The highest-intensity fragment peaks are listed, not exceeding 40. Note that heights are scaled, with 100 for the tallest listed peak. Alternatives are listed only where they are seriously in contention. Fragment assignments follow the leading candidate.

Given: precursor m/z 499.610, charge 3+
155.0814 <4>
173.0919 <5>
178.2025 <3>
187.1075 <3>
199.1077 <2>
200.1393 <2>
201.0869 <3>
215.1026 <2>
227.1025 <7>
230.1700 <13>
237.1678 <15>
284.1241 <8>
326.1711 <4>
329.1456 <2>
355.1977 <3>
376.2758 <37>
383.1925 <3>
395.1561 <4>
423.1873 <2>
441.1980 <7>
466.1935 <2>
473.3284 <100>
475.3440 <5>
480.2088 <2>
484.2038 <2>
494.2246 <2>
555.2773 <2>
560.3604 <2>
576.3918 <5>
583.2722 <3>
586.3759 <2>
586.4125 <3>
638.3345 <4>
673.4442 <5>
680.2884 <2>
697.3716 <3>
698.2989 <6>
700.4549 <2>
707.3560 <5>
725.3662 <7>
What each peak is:
- y2, 473.33
- y1, 376.28
- y2^2+, 237.17
- cleaved tag, 230.17
- EGP internal, 284.12
- PE internal, 227.10
- PEVD internal, 441.20
- b7, 698.30
- a2, 173.09
- PEV internal, 326.17
- GP internal, 155.08
- b6, 583.27
- GPEV internal, 383.19
- VD-CO internal, 187.11
- b2, 201.09
- y3, 586.41
- b5, 484.20
- VD internal, 215.10
- b7-H2O, 680.29
- PE-CO internal, 199.11
- DVN internal, 329.15
- b5-H2O, 466.19
- y4, 700.45
- a6, 555.28
Assignment: AEGPEVDVNLPK[+229.1629]
P(correct): 99%
Modifications: a TMT 6/10/11-plex tag on K12; Formula: C63[13C]4H110N15[15N]O22; Intensity explained: 81%; Backbone bonds with an ion: 8 of 11; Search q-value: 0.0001; Protein: AHNAK nucleoprotein (Ahnak, E9Q616); Order not fixed by the main ion series: A1-E2, G3-E5

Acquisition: Taxonomy: Mus musculus. Sample conditions: run type: fraction series; material: liver; genotype: Hlcs floxed; time: 24 h fasted; tmt mix: eGFP-injected control and iCre-injected Hlcs liver knockout; fraction: 10. Proteolysis: trypsin. Spectra were recorded on Orbitrap Fusion Lumos using HCD fragmentation.